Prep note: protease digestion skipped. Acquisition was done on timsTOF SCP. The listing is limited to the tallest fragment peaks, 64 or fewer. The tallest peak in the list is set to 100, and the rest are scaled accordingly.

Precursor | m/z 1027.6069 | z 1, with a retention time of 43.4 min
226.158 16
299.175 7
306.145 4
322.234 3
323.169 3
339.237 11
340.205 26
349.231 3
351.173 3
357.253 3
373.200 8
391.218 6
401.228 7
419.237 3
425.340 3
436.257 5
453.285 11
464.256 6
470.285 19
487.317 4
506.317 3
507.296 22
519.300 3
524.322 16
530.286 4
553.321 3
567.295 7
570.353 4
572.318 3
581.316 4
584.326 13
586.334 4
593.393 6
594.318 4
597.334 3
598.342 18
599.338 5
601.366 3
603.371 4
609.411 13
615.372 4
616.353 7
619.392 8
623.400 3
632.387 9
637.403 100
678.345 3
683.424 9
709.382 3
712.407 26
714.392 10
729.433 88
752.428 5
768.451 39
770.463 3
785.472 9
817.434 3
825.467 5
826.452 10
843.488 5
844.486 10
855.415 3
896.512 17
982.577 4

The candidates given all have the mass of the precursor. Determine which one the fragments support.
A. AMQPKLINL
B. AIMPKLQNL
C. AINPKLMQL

Candidate C. The counts of b and y ions that match are 1 for A, 4 for B and 8 for C.

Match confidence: 99%
Interpreted peaks: 637.403 b6 | 729.433 y6 | 768.451 b7 | 712.407 y6-17 | 340.205 internal NPK | 507.296 b5-17 | 470.285 internal PKLM | 598.342 internal PKLMQ | 896.512 b8 | 226.158 internal PK | 524.322 b5 | 609.411 a6 | 453.285 internal INPK | 339.237 internal PKL | 826.452 y7-17 | 632.387 y5 | 373.200 y3-18 | 619.392 b6-18 | 299.175 b3 | 843.488 y7 | 599.338 internal PKLMQ M+1 | 615.372 y5-17 | 506.317 b5-18